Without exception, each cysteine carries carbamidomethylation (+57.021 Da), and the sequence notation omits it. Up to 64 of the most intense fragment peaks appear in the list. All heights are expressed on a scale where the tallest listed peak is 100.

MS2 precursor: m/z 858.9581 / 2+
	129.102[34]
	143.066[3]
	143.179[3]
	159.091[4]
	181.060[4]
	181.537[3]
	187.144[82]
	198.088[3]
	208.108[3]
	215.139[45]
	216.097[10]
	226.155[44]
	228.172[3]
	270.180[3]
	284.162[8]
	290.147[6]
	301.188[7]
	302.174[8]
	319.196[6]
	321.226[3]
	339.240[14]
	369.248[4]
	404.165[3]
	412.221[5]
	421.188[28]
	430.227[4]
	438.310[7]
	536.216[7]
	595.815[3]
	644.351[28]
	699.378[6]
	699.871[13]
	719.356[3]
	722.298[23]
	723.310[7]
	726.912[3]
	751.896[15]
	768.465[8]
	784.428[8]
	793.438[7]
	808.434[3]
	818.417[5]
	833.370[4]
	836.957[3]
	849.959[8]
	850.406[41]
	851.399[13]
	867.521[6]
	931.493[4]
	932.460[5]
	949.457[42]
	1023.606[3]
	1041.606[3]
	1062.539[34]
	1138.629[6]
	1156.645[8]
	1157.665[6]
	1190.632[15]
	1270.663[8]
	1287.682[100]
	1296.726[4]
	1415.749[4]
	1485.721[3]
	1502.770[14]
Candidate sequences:
1. TLSQPKIVKWDRDM - 99%
Modifications: none; Formula: C76H125N21O22S; Monoisotopic mass: 1715.9029 Da; Explained intensity: 76%; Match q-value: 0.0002; Protein match: Beta-2-microglobulin (B2M, P61769); Location: 106-119; Order taken from the database: none
Fragment assignments: 421.188 -> y3+, 536.216 -> y4+, 722.298 -> y5+, 949.457 -> y7+, 1062.539 -> y8+, 1190.632 -> y9+, 595.815 -> y9++, 1287.682 -> y10+, 644.351 -> y10++, 1415.749 -> y11+, 1502.770 -> y12+, 751.896 -> y12++, 808.434 -> y13++, 215.139 -> b2+, 302.174 -> b3+, 430.227 -> b4+, 768.465 -> b7+, 867.521 -> b8+, 1296.726 -> b11+, 726.912 -> b12++, 784.428 -> b13++, 404.165 -> y3-NH3+, 833.370 -> y6-NH3+, 1270.663 -> y10-NH3+, 699.378 -> y11-H2O++, 699.871 -> y11-NH3++, 284.162 -> b3-H2O+, 412.221 -> b4-H2O+, 187.144 -> a2+, 849.959 -> parent-H2O++, 198.088 -> int(SQ-H2O), 216.097 -> int(SQ), 226.155 -> int(PK), 228.172 -> int(VK), 339.240 -> int(PKI), 438.310 -> int(PKIV), 159.091 -> immonium W

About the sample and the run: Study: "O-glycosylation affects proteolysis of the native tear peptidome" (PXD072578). Sample from Homo sapiens. Sample conditions: material: tear fluid; extract: endogenous peptides (10 kDa filtrate). Peptides analyzed as is, no protease digest. Fragmentation was carried out by HCD, with Orbitrap Eclipse as the instrument.